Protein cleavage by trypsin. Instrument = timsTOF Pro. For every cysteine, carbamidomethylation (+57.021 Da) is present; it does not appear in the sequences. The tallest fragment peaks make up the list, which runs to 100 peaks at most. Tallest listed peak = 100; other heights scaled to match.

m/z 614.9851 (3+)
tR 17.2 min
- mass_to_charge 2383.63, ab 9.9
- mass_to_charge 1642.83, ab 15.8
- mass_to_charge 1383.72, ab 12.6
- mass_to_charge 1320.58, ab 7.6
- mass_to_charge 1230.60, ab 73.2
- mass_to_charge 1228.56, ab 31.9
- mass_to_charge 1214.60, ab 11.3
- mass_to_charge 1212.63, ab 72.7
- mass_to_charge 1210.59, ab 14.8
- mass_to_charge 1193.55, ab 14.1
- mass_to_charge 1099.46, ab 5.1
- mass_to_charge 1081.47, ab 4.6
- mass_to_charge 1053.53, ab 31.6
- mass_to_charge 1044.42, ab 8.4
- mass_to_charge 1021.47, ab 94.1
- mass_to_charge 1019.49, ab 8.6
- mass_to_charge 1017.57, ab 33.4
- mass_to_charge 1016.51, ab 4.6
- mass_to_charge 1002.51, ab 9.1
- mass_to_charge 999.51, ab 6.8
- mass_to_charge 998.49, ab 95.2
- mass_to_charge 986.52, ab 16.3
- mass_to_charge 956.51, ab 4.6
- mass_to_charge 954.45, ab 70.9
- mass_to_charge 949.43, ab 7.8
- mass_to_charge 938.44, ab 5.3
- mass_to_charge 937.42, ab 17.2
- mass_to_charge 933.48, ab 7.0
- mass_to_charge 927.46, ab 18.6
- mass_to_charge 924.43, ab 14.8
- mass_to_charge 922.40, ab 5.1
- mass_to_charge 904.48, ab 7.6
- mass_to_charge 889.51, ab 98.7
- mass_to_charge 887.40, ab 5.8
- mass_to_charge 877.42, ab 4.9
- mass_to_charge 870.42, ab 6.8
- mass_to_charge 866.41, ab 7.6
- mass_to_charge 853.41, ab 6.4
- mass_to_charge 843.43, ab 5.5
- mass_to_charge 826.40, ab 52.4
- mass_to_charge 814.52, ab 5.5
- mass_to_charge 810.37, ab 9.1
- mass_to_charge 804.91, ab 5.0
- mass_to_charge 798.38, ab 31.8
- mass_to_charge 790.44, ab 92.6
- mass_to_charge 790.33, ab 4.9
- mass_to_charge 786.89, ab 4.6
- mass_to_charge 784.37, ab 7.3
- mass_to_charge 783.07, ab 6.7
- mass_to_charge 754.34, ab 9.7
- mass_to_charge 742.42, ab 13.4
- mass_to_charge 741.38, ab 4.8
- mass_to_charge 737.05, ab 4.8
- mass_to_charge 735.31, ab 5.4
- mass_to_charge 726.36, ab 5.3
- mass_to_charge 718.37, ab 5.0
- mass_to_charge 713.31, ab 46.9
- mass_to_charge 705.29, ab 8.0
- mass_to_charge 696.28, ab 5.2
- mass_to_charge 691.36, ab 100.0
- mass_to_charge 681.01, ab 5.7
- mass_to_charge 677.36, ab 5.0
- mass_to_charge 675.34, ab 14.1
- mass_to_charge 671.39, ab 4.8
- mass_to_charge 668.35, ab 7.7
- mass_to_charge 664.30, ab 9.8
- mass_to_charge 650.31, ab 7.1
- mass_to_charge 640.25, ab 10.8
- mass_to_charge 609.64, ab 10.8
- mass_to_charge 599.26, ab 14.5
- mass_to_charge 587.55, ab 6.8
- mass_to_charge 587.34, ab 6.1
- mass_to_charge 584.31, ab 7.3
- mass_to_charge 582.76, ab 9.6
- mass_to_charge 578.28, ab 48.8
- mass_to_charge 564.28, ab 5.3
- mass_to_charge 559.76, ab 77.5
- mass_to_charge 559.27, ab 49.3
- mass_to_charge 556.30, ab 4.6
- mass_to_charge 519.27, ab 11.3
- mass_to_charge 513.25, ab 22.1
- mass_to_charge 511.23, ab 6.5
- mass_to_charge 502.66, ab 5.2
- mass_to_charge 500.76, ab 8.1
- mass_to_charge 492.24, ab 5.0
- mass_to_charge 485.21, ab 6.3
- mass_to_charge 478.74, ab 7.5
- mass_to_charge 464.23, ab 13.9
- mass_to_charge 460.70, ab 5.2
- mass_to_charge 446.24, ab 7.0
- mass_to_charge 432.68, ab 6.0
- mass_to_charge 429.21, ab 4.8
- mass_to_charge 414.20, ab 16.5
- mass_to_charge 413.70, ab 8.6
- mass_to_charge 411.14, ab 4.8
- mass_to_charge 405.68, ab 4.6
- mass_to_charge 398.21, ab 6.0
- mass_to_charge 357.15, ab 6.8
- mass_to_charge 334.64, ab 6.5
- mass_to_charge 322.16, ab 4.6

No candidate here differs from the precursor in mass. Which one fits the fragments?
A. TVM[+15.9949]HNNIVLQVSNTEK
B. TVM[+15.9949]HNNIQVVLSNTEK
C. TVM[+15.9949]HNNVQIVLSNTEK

TVM[+15.9949]HNNIQVVLSNTEK (B). A count of matched b and y ions gives 10 for A, 14 for B and 9 for C.

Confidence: 0.99
What each peak is:
b_6++: 357.15
b_7++: 413.70
b_4: 485.21
y_9-NH3++: 500.76
y_5: 578.28
b_5: 599.26
b_12-NH3++: 668.35
y_6: 691.36
b_6-NH3: 696.28
b_6: 713.31
y_7: 790.44
b_7: 826.40
y_8: 889.51
b_8-NH3: 937.42
b_8: 954.45
y_9: 1017.57
b_9: 1053.53
y_14: 1642.83